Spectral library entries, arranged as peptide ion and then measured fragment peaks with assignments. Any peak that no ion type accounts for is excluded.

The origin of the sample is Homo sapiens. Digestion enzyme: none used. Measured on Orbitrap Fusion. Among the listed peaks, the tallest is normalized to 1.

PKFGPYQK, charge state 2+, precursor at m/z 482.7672
101.0697  0.04 Imm-Q
101.1072  0.01 Imm-K
120.0807  0.04 Imm-F
127.0866  0.03 int. GP-CO
129.1023  1.00 y1-H2O
130.0863  0.08 y1-NH3
136.0760  0.08 Imm-Y
147.1130  0.10 y1
155.0815  0.09 int. GP
205.0976  0.01 int. FG
209.1290  0.02 b2-NH3
226.1555  0.20 b2
233.1287  0.15 int. PY-CO
257.1611  0.14 y2-H2O
258.1453  0.21 y2-NH3
261.1232  0.07 int. PY
275.1717  0.11 y2
292.1300  0.04 int. YQ
302.1505  0.07 int. FGP
318.1452  0.10 int. GPY
355.2139  0.02 b3-H2O
373.2234  0.11 b3
389.1823  0.13 int. PYQ
421.2067  0.01 y3-NH3
425.7280  0.02 y7-NH3 2+
430.2446  0.04 b4
438.2367  0.06 y3
446.2039  0.14 int. GPYQ
465.2137  0.07 int. FGPY
518.2595  0.07 y4-NH3
535.2882  0.31 y4
575.2849  0.09 y5-NH3
592.3099  0.49 y5
662.3698  0.03 a6
690.3639  0.04 b6
722.3523  0.12 y6-NH3
739.3787  0.97 y6
818.4215  0.02 b7
850.4462  0.06 y7-NH3
867.4730  0.49 y7
Confidence: secure, 99%

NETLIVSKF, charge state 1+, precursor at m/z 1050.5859
215.1390  0.05 int. TL
216.1343  0.23 int. SK
227.1761  0.04 int. LI
244.0930  0.48 b2
294.1816  0.09 y2
345.1403  0.37 b3
381.2128  0.23 y3
440.2148  1.00 b4-H2O
458.2247  0.49 b4
480.2821  0.08 y4
571.3098  0.28 b5
593.3657  0.07 y5
Confidence: secure, 99%

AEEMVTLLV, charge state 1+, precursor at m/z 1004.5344
173.0926  0.15 a2
201.0872  0.59 b2
231.1705  0.05 y2
296.1970  0.12 int. VTL-H2O
302.1349  0.04 a3
314.1544  0.16 int. MVT-H2O
314.2089  0.04 int. VTL
328.2240  0.07 int. TLL
330.1299  1.00 b3
332.1648  0.10 int. MVT
342.1500  0.05 int. EMV-H2O
360.1580  0.08 int. EMV
372.1229  0.17 int. EEM-H2O
390.1323  0.21 int. EEM
433.1759  0.08 a4
445.2495  0.03 int. MVTL
461.1707  0.39 b4
461.2042  0.03 int. EMVT
532.2444  0.10 a5
560.2400  0.07 b5
643.2733  0.18 b6-H2O
661.2891  0.16 b6
756.3627  0.06 b7-H2O
Confidence: secure, 99%

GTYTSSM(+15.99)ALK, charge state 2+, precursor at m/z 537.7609
129.1020  0.06 y1-H2O
130.0861  0.04 y1-NH3
136.0757  1.00 Imm-Y
141.0657  0.03 b2-H2O
147.1125  0.10 y1
159.0765  0.09 b2
235.0748  0.02 int. SM(+15.99)
237.1237  0.17 int. TY-CO
247.1081  0.03 int. TY-H2O
260.1968  0.08 y2
265.1182  0.07 int. TY
304.1293  0.09 b3-H2O
306.1129  0.05 int. SM(+15.99)A
322.1071  0.03 int. SSM(+15.99)
331.2337  0.08 y3
332.1631  0.02 int. M(+15.99)AL
393.1439  0.07 int. SSM(+15.99)A
405.1774  0.01 b4-H2O
414.2708  0.05 y4-CH4SO
419.1953  0.01 int. SM(+15.99)AL
449.7215  0.01 y8-H2O 2+
478.2706  0.03 y4
501.3031  0.10 y5-CH4SO
565.3025  0.15 y5
588.3359  0.43 y6-CH4SO
634.3242  0.02 y6-H2O
652.3337  0.57 y6
689.3839  0.61 y7-CH4SO
735.3706  0.03 y7-H2O
753.3816  0.62 y7
852.4467  0.31 y8-CH4SO
898.4362  0.05 y8-H2O
916.4484  0.18 y8
Confidence: secure, 99%

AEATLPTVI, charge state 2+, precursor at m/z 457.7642
102.0551  0.24 Imm-E
132.1022  0.80 y1
173.0923  1.00 a2
201.0873  0.96 b2
231.1701  0.32 y2
272.1243  0.23 b3
280.1656  0.21 int. PTV-H2O
284.1245  0.35 int. EAT-H2O
294.1810  0.08 int. TLP-H2O
298.1764  0.07 int. PTV
302.1368  0.05 int. EAT
312.1931  0.10 int. TLP
355.1620  0.79 b4-H2O
373.1719  0.33 b4
415.2197  0.09 int. EATL
429.2710  0.20 y4
468.2452  0.40 b5-H2O
486.2567  0.21 b5
Confidence: secure, 98%